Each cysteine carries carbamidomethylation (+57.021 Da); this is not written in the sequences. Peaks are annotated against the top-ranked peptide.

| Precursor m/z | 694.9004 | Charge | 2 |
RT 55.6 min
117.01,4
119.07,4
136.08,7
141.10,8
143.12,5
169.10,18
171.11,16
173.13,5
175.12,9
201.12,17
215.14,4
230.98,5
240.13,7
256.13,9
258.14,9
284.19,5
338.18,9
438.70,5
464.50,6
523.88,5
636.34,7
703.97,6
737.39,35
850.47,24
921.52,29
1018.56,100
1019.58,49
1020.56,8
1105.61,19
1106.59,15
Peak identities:
mz,ion
1018.56,y9
737.39,y6
921.52,y8
850.47,y7
1105.61,y10
169.10,int. PA
201.12,int. LS
171.11,b2
338.18,y2
256.13,int. SPA
175.12,y1
258.14,int. GLS
141.10,int. PA-CO
636.34,y5
240.13,int. GLS-H2O
136.08,Imm-Y
143.12,a2
284.19,b3
173.13,int. LS-CO
215.14,int. LT
Possible peptides:
* LGLSPALTQVAYR (almost certain, 99%)
Elemental formula: C63H105N17O18; Mass error: +2.8 ppm; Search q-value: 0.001; Termini: one end was not made by the enzyme; Residues whose order the peaks leave open: L1-G2, Q9-A11

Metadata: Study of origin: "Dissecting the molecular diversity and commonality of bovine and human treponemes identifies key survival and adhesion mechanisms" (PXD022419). The peptides result from digestion with trypsin. Analysis was carried out on Q Exactive.